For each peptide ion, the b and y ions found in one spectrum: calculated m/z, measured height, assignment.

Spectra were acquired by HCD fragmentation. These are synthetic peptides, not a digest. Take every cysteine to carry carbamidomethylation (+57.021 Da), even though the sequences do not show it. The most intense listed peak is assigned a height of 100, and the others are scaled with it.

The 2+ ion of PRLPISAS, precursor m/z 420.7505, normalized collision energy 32
106.050 / 80 y1
177.087 / 43 y2
232.653 / 29 b4++
254.161 / 43 b2
289.195 / 7 b5++
332.711 / 25 b6++
367.245 / 59 b3
464.298 / 16 b4
577.382 / 86 b5
664.414 / 100 b6
735.451 / 34 b7

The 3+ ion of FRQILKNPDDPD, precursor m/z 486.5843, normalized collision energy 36
134.045 / 4 y1
216.621 / 1 b3++
231.098 / 100 y2
304.177 / 11 b2
346.124 / 4 y3
393.753 / 4 b6++
432.235 / 21 b3
450.774 / 36 b7++
499.301 / 4 b8++
545.319 / 31 b4
556.814 / 14 b9++
558.204 / 3 y5
614.328 / 18 b10++
658.404 / 46 b5
786.498 / 46 b6
800.342 / 2 y7
900.541 / 34 b7

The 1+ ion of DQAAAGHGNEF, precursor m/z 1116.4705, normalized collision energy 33
244.093 / 36 b2
315.130 / 48 b3
386.167 / 26 b4
457.204 / 18 b5
514.226 / 21 b6
603.252 / 100 y5
651.284 / 73 b7
660.274 / 86 y6
708.306 / 52 b8
731.311 / 46 y7
802.348 / 34 y8
822.349 / 34 b9
873.385 / 19 y9
951.391 / 36 b10

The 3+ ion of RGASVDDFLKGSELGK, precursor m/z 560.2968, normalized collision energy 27
147.113 / 18 y1
204.134 / 34 y2
285.167 / 2 b3
293.651 / 1 b6++
317.218 / 28 y3
351.164 / 3 b7++
359.708 / 31 y7++
372.199 / 3 b4
416.250 / 18 y8++
424.698 / 6 b8++
446.261 / 3 y4
471.267 / 10 b5
489.785 / 60 y9++
533.293 / 7 y5
545.288 / 5 b10++
547.298 / 73 y10++
573.799 / 8 b11++
586.294 / 55 b6
590.314 / 100 y6
604.812 / 3 y11++
617.315 / 5 b12++
681.836 / 34 b13++
701.321 / 97 b7
718.409 / 64 y7
733.380 / 1 y14++
738.378 / 11 b14++
766.889 / 13 b15++
831.493 / 16 y8
848.390 / 64 b8
961.474 / 70 b9
1089.569 / 3 b10

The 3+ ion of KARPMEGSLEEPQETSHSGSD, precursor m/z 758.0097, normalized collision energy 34
134.045 / 11 y1
200.139 / 2 b2
221.077 / 18 y2
278.098 / 2 y3
356.240 / 22 b3
357.192 / 3 b6++
365.130 / 9 y4
385.703 / 5 b7++
429.219 / 44 b8++
453.293 / 2 b4
474.189 / 2 y9++
485.761 / 41 b9++
502.189 / 50 y5
522.715 / 100 y10++
550.282 / 51 b10++
584.334 / 6 b5
589.221 / 33 y6
614.803 / 31 b11++
663.330 / 7 b12++
690.269 / 38 y7
713.376 / 20 b6
727.359 / 3 b13++
770.398 / 13 b7
819.312 / 40 y8
842.404 / 6 b15++
857.430 / 36 b8
947.370 / 12 y9
970.514 / 30 b9
1044.423 / 75 y10
1099.556 / 42 b10
1173.465 / 4 y11
1228.599 / 48 b11
1302.508 / 3 y12